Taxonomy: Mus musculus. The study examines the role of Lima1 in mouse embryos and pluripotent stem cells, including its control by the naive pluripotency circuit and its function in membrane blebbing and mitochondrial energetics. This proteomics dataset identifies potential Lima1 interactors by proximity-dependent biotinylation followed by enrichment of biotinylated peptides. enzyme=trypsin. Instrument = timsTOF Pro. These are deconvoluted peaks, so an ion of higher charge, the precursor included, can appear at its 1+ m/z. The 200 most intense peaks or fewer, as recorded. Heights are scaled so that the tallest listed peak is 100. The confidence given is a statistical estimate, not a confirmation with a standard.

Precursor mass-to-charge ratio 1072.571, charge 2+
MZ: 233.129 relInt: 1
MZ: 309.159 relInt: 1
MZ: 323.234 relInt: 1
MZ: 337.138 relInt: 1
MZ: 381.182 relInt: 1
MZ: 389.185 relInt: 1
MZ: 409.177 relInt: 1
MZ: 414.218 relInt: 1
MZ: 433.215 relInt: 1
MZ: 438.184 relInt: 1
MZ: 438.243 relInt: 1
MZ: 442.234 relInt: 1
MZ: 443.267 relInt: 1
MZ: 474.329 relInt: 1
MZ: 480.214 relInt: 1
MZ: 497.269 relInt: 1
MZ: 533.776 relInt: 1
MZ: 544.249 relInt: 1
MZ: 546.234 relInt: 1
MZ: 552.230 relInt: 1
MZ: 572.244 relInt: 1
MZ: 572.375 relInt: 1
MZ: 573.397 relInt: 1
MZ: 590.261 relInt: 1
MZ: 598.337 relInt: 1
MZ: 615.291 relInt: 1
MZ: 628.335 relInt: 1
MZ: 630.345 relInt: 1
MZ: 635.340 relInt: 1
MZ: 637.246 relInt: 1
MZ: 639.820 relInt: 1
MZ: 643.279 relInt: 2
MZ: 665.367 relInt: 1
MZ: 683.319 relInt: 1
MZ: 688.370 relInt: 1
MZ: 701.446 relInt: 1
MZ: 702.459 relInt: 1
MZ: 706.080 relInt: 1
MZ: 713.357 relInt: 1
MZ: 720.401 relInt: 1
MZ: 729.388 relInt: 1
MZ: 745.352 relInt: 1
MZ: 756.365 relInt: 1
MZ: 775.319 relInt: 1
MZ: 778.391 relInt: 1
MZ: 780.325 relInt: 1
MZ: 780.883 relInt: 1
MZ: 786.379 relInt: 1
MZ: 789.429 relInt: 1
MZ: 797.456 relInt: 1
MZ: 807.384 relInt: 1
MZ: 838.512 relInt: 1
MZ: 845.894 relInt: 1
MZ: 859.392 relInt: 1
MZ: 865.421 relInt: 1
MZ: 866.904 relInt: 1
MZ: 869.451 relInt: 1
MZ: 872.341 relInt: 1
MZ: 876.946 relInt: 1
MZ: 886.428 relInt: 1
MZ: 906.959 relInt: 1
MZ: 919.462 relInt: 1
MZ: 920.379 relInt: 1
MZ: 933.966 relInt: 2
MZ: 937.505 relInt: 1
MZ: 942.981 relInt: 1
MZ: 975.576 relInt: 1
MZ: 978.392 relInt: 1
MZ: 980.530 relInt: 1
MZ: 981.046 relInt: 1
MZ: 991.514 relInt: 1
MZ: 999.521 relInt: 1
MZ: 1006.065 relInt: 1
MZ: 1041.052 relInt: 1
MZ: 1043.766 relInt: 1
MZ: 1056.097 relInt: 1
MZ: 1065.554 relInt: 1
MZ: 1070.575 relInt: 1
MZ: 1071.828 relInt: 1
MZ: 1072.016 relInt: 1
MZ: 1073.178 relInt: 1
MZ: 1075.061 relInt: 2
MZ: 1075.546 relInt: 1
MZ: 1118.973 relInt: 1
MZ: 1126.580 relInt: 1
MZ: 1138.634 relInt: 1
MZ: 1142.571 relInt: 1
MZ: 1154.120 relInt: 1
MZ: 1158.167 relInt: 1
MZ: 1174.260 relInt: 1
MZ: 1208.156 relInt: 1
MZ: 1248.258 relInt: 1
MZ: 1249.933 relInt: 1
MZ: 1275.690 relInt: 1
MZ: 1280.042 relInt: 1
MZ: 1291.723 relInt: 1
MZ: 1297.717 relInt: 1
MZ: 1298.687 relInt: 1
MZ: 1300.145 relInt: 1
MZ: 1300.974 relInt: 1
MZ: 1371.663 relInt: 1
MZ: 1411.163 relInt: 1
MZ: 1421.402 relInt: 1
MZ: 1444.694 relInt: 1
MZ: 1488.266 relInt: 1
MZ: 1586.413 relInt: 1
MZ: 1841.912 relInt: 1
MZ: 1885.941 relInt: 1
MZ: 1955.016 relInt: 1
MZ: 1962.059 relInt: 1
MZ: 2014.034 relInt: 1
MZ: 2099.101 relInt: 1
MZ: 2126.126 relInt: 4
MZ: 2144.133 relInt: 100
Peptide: SPSHYALLHYHHGAVTLLK (90%)
Chemical formula: C100H150N28O25
Calculated mass: 2143.1327 Da
Backbone bonds with an ion: 15 of 18
Source protein: ER membrane protein complex subunit 1 (Emc1, Q8C7X2)
Species: Mus musculus
Observed mass: 2143.127 Da
Fragment annotation: y4 (474.329); y5 (573.397); y7 (701.446); y8 (838.512); y9 (975.576); y10 (1138.634); y11 (1275.690); y17++ (980.530); b4 (409.177); b5 (572.244); b6 (643.279); b7 (756.365); b8 (869.451); b14++ (786.379); b16++ (886.428); b17++ (942.981); b18++ (999.521); b12-H2O++ (713.357); b17-H2O++ (933.966); a5 (544.249); a6 (615.291); precursor (2144.133)